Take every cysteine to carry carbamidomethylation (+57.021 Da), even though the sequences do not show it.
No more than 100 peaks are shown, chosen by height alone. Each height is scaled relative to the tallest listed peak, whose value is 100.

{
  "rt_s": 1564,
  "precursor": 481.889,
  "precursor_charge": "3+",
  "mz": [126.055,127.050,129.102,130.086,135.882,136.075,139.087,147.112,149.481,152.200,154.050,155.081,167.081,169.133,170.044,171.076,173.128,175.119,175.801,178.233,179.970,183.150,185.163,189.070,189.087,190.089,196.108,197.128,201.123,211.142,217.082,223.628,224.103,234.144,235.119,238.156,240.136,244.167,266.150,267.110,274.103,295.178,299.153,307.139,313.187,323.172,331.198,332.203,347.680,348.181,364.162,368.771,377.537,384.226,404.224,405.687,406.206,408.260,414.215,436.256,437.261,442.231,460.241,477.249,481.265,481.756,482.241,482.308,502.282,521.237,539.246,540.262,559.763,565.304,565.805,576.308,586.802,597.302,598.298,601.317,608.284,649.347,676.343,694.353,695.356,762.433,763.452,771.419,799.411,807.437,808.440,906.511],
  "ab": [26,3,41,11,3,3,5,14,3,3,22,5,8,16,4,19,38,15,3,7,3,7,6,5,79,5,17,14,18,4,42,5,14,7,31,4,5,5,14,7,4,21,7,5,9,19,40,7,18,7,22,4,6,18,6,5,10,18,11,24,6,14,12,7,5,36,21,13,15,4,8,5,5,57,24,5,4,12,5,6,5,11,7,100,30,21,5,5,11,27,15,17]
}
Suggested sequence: SEGS[Phospho]PVLPHEPSK
Match confidence: 99%
Lower-ranked matches: n/a
Mods: phosphorylation on S4
Formula: C59H95N16O24P
Calculated monoisotopic mass: 1442.6443 Da
Protein: Traf2 and NCK-interacting protein kinase (Tnik, P83510)
Location: 737-749
Precursor neutral mass: 1442.645 Da
Residues whose order the peaks leave open: S1-E2
Peak assignments: 694.353 y6 | 189.087 a2 | 565.304 y11-H3PO4 2+ | 217.082 b2 | 129.102 y1-H2O | 331.198 y3 | 235.119 int. PH | 695.356 y6 isotope | 807.437 y7 | 565.805 y11-H3PO4 2+ isotope | 364.162 int. PHE | 347.680 y6 2+ | 906.511 y8 | 169.133 int. PV-CO | 502.282 y9 2+ | 808.440 y7 isotope | 197.128 int. PV | 147.112 y1 | 442.231 y4-H2O | 460.241 y4 | 597.302 y5 | 130.086 y1-NH3 | 313.187 y3-H2O | 539.246 b6-H3PO4 | 299.153 y5 2+ | 348.181 y6 2+ isotope | 477.249 int. LPHE | 267.110 int. HE | 676.343 y6-H2O | 234.144 y2 | 183.150 int. LP-CO | 332.203 y3 isotope | 404.224 y7 2+ | 190.089 a2 isotope | 274.103 b3 | 211.142 int. LP

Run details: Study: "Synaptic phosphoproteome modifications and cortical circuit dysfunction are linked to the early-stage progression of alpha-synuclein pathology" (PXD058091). Sample source (organism): Mus musculus. The protease here was trypsin. Run on Orbitrap Fusion Lumos, fragmented with HCD.